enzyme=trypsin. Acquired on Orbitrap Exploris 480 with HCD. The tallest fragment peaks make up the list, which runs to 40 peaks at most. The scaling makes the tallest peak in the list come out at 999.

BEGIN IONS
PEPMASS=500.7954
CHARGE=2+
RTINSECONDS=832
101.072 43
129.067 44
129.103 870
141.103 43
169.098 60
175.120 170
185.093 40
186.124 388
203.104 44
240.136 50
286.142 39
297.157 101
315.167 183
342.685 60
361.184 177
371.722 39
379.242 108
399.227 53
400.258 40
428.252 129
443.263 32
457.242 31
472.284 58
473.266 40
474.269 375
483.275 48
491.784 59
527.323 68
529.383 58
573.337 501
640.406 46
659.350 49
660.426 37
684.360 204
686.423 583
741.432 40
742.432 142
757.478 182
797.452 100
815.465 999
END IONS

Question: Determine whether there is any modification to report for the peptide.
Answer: No modifications to list.

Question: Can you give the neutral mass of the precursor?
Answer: 999.576 Da [(m/z − 1.00728) × 2].

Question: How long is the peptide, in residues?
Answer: The peptide has 9 residues.

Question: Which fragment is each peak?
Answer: 175.12 = y1 | 361.18 = y3 | 474.27 = y4 | 573.34 = y5 | 686.42 = y6 | 815.47 = y7 | 472.28 = y8 2+ | 186.12 = b2 | 315.17 = b3 | 428.25 = b4 | 527.32 = b5 | 640.41 = b6 | 457.24 = y4-NH3 | 797.45 = y7-H2O | 399.23 = y7-H2O 2+ | 169.10 = b2-NH3 | 297.16 = b3-H2O | 400.26 = a4

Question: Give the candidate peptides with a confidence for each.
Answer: GKELVLGER
Assignment confidence: firm